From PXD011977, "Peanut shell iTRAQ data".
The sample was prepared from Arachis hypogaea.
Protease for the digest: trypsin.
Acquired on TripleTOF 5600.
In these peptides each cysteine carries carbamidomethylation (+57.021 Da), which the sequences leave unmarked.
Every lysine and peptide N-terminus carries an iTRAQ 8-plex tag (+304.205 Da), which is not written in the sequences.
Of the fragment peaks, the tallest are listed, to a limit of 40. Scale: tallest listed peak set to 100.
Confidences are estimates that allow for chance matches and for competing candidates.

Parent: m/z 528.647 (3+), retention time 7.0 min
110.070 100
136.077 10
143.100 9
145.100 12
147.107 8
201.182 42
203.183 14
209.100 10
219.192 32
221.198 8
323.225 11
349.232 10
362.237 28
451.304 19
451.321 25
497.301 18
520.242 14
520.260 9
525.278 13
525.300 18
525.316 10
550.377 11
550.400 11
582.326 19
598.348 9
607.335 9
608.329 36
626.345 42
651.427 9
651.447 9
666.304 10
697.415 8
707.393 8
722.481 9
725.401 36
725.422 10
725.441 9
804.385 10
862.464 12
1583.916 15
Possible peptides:
1) GYTVHATVK [0.99]
Modified residues: only the fixed ones
Calculated monoisotopic mass: 1582.9293 Da
Labelled peaks: 110.070 (imm. H); 136.077 (imm. Y); 362.237 (b1+); 451.321 (y1+); 497.301 (a2+); 525.300 (b2+); 550.377 (y2+); 598.348 (a3+); 608.329 (b3-H2O+); 626.345 (b3+); 651.427 (y3+); 707.393 (b4-H2O+); 722.481 (y4+); 725.422 (b4+); 862.464 (b5+)